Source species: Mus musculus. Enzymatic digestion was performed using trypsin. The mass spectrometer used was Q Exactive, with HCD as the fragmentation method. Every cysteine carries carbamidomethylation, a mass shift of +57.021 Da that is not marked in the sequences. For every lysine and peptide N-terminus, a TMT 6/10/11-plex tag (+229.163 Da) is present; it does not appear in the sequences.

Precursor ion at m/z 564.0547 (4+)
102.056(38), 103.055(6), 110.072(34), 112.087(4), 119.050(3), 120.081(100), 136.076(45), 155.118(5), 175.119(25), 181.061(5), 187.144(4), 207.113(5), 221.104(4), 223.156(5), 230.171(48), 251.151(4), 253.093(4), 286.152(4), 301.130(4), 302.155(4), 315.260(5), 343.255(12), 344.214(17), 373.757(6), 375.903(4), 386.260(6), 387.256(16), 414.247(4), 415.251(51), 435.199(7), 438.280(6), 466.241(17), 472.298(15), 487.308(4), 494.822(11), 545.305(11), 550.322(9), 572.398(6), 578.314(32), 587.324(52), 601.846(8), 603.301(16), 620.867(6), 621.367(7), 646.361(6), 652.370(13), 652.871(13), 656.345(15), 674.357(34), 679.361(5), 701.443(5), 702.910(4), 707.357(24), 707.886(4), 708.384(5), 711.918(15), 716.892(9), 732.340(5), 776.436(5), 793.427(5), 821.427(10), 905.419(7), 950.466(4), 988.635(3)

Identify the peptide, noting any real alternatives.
{"LEDSFETLKEHYQR": "high, 99%"}

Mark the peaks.
Imm-E at 102.06, Imm-H at 110.07, Imm-R-NH3 at 112.09, Imm-F at 120.08, Imm-Y at 136.08, y1 at 175.12, intact tag at 230.17, y2-NH3 at 286.15, internal HY at 301.13, y4++ at 302.16, a1 at 315.26, b1 at 343.26, y3 at 466.24, b2 at 472.30, internal KE at 487.31, y6++ at 545.31, internal TLK at 572.40, b3 at 587.32, y7++ at 601.85, y4 at 603.30, a4 at 646.36, y8++ at 652.37, y8++ isotope at 652.87, b4-H2O at 656.35, b4 at 674.36, internal ETLK at 701.44, y9-H2O++ at 707.89, y9-NH3++ at 708.38, y9++ at 716.89, y5 at 732.34, a5 at 793.43, b5 at 821.43, b6 at 950.47

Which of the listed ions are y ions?
y1, y3, y4, y5, y6, y7, y8 and y9.

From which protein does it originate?
Transmembrane and coiled-coil domains protein 1 (Tmcc1, Q69ZZ6), residues 472 to 485.